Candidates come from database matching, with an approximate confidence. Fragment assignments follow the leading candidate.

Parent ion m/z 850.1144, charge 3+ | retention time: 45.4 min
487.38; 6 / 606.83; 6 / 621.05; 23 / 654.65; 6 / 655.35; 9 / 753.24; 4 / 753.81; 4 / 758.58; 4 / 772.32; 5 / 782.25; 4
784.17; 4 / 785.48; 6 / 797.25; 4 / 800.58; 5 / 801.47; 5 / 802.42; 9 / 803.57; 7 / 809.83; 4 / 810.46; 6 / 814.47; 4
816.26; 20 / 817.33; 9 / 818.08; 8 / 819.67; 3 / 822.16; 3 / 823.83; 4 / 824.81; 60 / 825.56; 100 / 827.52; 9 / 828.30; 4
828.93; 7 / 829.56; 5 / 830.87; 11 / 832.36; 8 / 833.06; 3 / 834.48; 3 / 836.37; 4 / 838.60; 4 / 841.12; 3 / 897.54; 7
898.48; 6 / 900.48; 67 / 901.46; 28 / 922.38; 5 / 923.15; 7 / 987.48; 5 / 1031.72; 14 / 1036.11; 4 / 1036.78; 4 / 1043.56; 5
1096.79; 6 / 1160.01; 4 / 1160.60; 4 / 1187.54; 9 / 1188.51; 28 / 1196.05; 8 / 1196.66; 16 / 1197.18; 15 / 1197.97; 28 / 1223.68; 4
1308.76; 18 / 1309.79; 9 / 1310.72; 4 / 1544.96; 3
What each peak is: y9 (1043.56); y12 (1308.76); y15 2+ (824.81); y19 2+ (1031.72); b3 (487.38); b6 (785.48); b7 (900.48); b8 (987.48); b10 2+ (621.05); b14 2+ (802.42); b18 2+ (1036.11); b21 2+ (1187.54); b10-NH3 (1223.68); b7 isotope (901.46); y12 isotope (1309.79)
Match: [+229.1629]-GAEGLQDSPRPPAPLQLNSSER, probability 0.99
Mods: a TMT 6/10/11-plex tag on the N-terminus
Matched intensity: 38%
Backbone bonds with an ion: 9 of 21

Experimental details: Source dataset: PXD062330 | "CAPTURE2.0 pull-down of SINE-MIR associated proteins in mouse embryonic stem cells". Species sampled: Mus musculus. The study asks which proteins associate with MIR (a SINE transposable element family) in mouse embryonic stem cells. Cell lines expressing biotinylated dCas9 with MIR-targeting sgRNAs were used for CAPTURE2.0 biotin pull-down, and the captured proteins were quantified by TMT-labelled mass spectrometry, with the conditions multiplexed in one run. Conditions of this sample: strain: embryonic stem cells; material: cells; extract: CAPTURE2.0 biotin pull-down (biotinylated dCas9 with MIR-targeting sgRNAs). Digestion enzyme: trypsin. The peptide ions were fragmented by CID; the mass spectrometer was Orbitrap Eclipse. Fragment m/z values are accurate only to about 0.5.